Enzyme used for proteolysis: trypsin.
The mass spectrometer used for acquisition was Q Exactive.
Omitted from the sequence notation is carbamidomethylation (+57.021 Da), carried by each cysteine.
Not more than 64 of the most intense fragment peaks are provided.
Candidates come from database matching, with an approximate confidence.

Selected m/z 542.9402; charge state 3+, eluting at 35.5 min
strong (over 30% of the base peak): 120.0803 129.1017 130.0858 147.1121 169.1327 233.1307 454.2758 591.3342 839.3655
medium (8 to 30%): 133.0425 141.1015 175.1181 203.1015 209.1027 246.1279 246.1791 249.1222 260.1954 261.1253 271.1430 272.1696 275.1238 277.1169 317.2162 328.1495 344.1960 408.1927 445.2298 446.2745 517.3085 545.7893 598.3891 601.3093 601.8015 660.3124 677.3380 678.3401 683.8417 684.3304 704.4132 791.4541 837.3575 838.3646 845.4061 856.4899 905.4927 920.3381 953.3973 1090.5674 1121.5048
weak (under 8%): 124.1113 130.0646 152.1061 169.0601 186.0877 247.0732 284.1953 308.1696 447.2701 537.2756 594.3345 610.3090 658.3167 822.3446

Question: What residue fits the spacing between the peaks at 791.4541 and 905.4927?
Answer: Peak-to-peak difference 114.0386; matches asparagine (N), residue mass 114.0429.

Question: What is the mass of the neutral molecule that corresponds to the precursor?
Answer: Taking the proton mass 1.00728 off the m/z and then multiplying by 3 gives 1625.799 Da.

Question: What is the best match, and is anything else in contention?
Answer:
1. M(+15.99)IFEGQNSIHHAVK (prob. 99%)

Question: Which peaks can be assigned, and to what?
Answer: {"120.08": "imm F", "129.10": "y(1)-H2O", "130.09": "y(1)-NH3", "147.11": "y(1)", "186.09": "internal GQ", "209.10": "internal HA", "233.13": "a(2)", "246.18": "y(2)", "249.12": "internal FE-CO", "261.13": "b(2)", "275.12": "internal HH", "277.12": "internal FE", "308.17": "internal HAV", "317.22": "y(3)", "344.20": "y(6)-NH3++", "408.19": "b(3)", "445.23": "internal HHAV", "454.28": "y(4)", "537.28": "y(10)-NH3++", "545.79": "y(10)++", "591.33": "y(5)", "601.31": "y(11)-H2O++", "601.80": "y(11)-NH3++", "610.31": "y(11)++", "658.32": "b(6)-CH4SO", "683.84": "y(12)++", "704.41": "y(6)", "791.45": "y(7)", "905.49": "y(8)", "1090.57": "y(10)"}

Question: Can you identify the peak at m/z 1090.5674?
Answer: m/z 1090.5674 = y(10); the last 10 residues (GQNSIHHAVK), charge 1+.

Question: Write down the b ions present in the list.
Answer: b2 and b3.

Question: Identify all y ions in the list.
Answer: y1, y2, y3, y4, y5, y6, y7, y8, y10, y11 and y12.

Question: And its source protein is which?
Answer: LMAN1 (MEDL_21313, A0A8S3REJ3), residues 654 to 667; number of other genes with the same peptide: 1.